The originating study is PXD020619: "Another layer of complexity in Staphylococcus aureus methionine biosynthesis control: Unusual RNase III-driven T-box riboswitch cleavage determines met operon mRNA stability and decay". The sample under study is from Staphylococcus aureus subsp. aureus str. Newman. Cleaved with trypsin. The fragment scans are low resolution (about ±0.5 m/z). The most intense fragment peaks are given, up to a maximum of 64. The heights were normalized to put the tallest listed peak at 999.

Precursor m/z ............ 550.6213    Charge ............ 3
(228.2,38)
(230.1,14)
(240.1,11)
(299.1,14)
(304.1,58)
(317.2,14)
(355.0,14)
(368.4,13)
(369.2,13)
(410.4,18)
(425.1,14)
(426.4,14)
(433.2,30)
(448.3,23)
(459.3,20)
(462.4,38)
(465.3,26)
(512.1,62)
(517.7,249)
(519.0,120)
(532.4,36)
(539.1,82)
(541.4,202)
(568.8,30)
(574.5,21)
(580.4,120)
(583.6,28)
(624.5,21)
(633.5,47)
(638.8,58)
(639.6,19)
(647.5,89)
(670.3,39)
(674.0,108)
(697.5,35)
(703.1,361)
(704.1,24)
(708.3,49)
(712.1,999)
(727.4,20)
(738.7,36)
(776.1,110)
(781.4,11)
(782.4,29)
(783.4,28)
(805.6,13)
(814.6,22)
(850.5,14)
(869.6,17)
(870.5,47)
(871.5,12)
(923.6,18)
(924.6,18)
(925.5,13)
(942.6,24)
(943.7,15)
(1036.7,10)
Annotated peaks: y2 +ER 304.1 | y3 +E 433.2 | y4 +F 580.4 | y5 +K 708.3 | y7++ +SQ 462.4 | y8++ +L 519.0 | y10++ +QE 647.5 | y11++ +E 712.1 | y12++ +K 776.1 | y12+++ 517.7 | b2 +VK 228.2 | b6 727.4 | b8 +SQ 942.6 | b11++ +KFE 674.0 | y11-H2O++ 703.1 | b8 13C 943.7
Sequence: VKEQELSQKFEER
Confidence: 0.99
Alternatives: none in contention
Formula: C71H116N20O25
Error: +0.0 ppm
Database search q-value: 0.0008